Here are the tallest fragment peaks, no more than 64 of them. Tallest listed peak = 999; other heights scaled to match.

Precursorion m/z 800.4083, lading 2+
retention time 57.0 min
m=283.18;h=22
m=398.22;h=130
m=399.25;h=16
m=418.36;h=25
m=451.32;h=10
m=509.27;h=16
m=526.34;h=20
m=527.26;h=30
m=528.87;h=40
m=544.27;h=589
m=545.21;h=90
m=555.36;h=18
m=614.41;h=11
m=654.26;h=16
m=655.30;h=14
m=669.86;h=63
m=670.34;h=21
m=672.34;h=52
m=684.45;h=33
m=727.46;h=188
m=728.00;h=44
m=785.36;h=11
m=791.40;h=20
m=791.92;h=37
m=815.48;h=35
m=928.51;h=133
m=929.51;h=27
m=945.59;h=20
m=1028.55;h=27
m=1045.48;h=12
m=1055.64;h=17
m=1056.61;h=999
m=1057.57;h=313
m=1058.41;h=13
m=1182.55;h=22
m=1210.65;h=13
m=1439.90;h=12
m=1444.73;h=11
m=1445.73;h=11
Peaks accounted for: 418.36 b(1), 526.34 y(5)-H2O, 527.26 y(5)-NH3, 528.87 b(6)(2+), 544.27 y(5), 545.21 y(5) 13C, 555.36 b(2), 669.86 b(9)(2+), 672.34 y(6), 684.45 b(3), 727.46 b(10)(2+), 791.40 precursor-H2O(2+), 815.48 b(4), 928.51 b(5), 929.51 b(5) 13C, 1056.61 b(6), 1057.57 b(6) 13C, 1182.55 y(10), 1210.65 b(8)
Assignment: [TMTpro]-IHEMLQPGQDQ
Probability correct: 99%
PTMs: a TMTpro tag on the N-terminus; Theoretical neutral mass: 1598.8047 Da; Precursor error: -1.7 ppm; Bonds covered: 9 of 10; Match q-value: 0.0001; Protein match: Apolipoprotein L2 (APOL2, Q9BQE5); Order not fixed by the main ion series: P7-G8

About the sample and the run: The biological material was derived from Homo sapiens. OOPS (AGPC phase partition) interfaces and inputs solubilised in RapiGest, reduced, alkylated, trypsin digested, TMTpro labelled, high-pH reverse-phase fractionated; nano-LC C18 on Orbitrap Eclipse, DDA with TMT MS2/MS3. Sample conditions: material: cultured cells; mixed conditions: mesothelioma patient-derived cell lines 7T, 8T, 13T and healthy primary control cells. enzyme=trypsin. Fragmentation = CID. Fragment masses are of low resolution, good to about 0.5 m/z.